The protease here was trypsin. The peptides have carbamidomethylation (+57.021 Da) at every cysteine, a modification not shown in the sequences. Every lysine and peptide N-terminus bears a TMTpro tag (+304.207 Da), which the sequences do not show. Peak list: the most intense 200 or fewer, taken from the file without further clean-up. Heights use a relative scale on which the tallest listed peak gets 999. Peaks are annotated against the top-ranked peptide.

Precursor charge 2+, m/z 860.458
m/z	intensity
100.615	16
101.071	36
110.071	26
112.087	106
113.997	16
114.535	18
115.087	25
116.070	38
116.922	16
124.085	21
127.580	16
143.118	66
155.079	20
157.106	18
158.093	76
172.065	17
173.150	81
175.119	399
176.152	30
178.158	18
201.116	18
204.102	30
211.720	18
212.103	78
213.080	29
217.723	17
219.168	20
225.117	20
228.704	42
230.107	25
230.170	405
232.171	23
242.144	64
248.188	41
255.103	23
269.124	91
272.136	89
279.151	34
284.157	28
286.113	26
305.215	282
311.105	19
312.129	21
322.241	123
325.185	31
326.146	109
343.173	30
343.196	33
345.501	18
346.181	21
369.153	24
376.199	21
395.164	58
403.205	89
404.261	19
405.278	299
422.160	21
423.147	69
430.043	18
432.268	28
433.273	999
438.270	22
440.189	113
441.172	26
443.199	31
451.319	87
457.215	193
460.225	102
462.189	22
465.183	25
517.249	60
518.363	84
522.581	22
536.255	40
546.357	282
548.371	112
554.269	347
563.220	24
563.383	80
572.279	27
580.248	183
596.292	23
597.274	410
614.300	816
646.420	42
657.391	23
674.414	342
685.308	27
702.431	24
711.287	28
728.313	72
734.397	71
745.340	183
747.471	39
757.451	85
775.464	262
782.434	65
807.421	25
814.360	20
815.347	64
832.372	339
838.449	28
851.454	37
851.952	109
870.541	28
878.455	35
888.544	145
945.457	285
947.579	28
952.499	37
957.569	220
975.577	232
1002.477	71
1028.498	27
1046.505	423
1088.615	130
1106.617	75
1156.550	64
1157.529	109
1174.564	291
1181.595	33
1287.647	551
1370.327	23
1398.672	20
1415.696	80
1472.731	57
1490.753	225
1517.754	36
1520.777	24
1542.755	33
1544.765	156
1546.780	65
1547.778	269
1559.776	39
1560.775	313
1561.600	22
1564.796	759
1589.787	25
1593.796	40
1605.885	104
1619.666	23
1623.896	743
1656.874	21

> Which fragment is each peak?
{"175.12": "y1 +R", "346.18": "y3 +GN", "403.21": "y4 +G", "460.23": "y5 +G", "517.25": "y6 +G", "614.30": "y7 +P", "745.34": "y8 +M", "832.37": "y9 +S", "945.46": "y10 +L", "1046.51": "y11 +T", "1174.56": "y12 +Q", "1287.65": "y13 +L", "433.27": "b1 +Q", "546.36": "b2 +L", "674.41": "b3 +Q", "775.46": "b4 +T", "888.54": "b5 +L", "975.58": "b6 +S", "1106.62": "b7 +M", "158.09": "y1-NH3", "272.14": "y2-NH3", "443.20": "y5-NH3", "597.27": "y7-NH3", "728.31": "y8-NH3", "814.36": "y9-H2O", "815.35": "y9-NH3", "1028.50": "y11-H2O", "1156.55": "y12-H2O", "1157.53": "y12-NH3", "657.39": "b3-NH3", "757.45": "b4-H2O", "870.54": "b5-H2O", "957.57": "b6-H2O", "1088.62": "b7-H2O", "405.28": "a1", "518.36": "a2", "646.42": "a3", "747.47": "a4", "947.58": "a6", "851.45": "prec-H2O++", "851.95": "prec-NH3++", "212.10": "int(PGG)", "269.12": "int(PGGG)", "286.11": "int(GGGN)", "325.19": "int(LQT-H2O)", "326.15": "int(PGGGG)", "343.20": "int(LQT)", "440.19": "int(PGGGGN)", "101.07": "immonium Q", "112.09": "immonium R-NH3", "305.22": "tag ion"}

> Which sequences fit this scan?
QLQTLSMPGGGGNR - 99%

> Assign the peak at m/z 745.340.
Peak m/z 745.340 -> y8: the last 8 residues (MPGGGGNR), charge 1+.